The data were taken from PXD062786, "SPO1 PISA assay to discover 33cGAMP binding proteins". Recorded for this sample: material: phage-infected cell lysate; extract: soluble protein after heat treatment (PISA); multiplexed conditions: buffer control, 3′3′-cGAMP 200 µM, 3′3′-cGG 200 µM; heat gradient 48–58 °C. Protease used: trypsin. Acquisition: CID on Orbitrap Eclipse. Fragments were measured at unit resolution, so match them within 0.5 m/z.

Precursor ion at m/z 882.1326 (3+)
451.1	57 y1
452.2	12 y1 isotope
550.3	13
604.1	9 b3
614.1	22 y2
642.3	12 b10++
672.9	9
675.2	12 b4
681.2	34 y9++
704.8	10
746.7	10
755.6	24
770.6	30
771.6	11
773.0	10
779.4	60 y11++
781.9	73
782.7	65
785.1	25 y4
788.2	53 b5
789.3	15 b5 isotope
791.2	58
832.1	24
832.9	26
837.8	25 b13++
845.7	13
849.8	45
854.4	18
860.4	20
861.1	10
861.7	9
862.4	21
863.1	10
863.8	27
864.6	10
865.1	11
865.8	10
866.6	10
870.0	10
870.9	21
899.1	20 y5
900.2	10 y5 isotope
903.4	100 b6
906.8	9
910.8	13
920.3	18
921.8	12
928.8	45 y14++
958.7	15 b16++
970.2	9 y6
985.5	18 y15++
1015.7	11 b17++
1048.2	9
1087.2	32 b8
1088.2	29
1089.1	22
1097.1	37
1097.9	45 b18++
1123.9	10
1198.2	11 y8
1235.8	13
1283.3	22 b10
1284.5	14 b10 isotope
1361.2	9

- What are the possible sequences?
  [+304.2071]-GELALDPSPVYNNANGNYK[+304.2071]
P(correct): 99%

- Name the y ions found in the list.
  y1, y2, y4, y5, y6, y8, y9, y11, y14 and y15.